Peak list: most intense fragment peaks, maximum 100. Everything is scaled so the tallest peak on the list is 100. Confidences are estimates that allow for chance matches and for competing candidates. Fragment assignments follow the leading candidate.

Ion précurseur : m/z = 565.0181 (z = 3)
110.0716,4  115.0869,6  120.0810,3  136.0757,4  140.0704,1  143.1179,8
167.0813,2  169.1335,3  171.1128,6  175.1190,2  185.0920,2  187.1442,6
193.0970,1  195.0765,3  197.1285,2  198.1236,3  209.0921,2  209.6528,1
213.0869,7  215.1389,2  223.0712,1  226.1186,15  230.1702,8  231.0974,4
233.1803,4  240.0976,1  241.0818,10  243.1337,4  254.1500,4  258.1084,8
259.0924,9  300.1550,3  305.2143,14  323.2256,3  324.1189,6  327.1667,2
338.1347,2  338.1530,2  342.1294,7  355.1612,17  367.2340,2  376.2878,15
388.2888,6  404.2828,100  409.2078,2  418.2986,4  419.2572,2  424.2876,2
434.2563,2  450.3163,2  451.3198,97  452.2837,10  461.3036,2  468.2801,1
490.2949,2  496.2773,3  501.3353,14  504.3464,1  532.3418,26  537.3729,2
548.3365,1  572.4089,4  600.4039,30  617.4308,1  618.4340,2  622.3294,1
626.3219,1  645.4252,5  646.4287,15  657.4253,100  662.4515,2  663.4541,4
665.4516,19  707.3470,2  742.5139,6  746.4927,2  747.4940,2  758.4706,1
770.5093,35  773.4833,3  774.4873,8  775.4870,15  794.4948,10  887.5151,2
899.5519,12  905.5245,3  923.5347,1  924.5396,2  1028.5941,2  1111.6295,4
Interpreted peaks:
ion	m/z
y1	451.32
y3	665.45
y4	794.49
y5	923.53
b1	404.28
b2	501.34
b3	600.40
b4	657.43
b5	770.51
b6	899.55
b7	1028.59
y5-H2O	905.52
b8-H2O	1111.63
a1	376.29
a3	572.41
a5	742.51
internal GL-CO	143.12
internal PV-CO	169.13
internal GL	171.11
internal TL-CO	187.14
internal PV	197.13
internal ET-H2O	213.09
internal TL	215.14
internal ET	231.10
internal EE-H2O	241.08
internal LE	243.13
internal PVG	254.15
internal EE	259.09
internal GLE	300.16
internal PVGL	367.23
internal PVGLE	496.28
cleaved tag	305.21
Possible identities:
1. [+304.2071]-VPVGLEETLK[+304.2071] [secure]
Modifications: a TMTpro tag on the N-terminus and a TMTpro tag on K10
Calculated monoisotopic mass: 1692.0319 Da
Precursor error: +0.4 ppm
Bonds covered: 8 of 9
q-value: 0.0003
From protein: Alpha-2-macroglobulin-like protein 1 (LOC103063139, A0A9F5J6T7)
Location: 517-526

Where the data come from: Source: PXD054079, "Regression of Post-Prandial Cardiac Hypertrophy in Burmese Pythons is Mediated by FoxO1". Organism: Python bivittatus. Conditions of this sample: material: heart ventricle tissue; mixed: pooled feeding timepoints (TMT multiplex). Enzymatic digestion was performed using trypsin. MS/MS acquired on Q Exactive HF-X. The software merged each recognised isotope cluster into one peak at charge 1.